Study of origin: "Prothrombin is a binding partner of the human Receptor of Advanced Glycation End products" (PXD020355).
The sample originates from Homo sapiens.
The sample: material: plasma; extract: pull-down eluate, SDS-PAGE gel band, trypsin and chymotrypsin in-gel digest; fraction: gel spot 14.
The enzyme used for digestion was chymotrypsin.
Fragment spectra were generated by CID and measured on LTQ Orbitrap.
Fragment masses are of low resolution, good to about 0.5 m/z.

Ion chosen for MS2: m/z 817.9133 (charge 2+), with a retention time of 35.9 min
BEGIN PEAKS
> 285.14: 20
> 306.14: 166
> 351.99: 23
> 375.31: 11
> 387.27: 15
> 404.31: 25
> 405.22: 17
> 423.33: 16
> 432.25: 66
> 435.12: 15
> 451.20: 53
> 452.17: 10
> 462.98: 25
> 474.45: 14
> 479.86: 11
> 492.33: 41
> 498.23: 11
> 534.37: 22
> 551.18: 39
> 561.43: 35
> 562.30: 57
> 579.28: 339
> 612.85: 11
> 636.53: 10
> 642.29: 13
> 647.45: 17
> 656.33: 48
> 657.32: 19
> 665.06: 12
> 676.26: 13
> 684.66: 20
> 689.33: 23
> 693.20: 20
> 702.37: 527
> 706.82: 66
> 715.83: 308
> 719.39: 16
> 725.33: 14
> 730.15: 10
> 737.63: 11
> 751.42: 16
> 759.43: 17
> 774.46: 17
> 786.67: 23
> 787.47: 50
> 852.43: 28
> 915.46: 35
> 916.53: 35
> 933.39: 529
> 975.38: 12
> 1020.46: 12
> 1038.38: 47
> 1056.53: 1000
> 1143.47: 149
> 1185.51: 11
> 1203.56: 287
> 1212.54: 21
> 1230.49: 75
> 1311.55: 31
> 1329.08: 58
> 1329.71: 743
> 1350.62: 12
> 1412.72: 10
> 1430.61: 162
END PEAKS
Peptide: VQGFFPQEPLSVTW, 99%
Mods: none
Theoretical neutral mass: 1633.8140 Da
Matched intensity: 80%
Backbone bonds with an ion: 8 of 13
Measured neutral mass: 1633.812 Da
Residues whose order the peaks leave open: V1-G3, P6-E8, P9-L10
Peak identities:
285.14: b3
306.14: y2
404.31: a4
432.25: b4
492.33: y4
551.18: a5
562.30: b5-NH3
579.28: b5
702.37: y6
787.47: b7-NH3
915.46: b8-H2O
916.53: b8-NH3
933.39: b8
1038.38: y9-H2O
1056.53: y9
1143.47: b10
1203.56: y10
1212.54: b11-H2O
1230.49: b11
1311.55: b12-H2O
1329.71: b12
1430.61: b13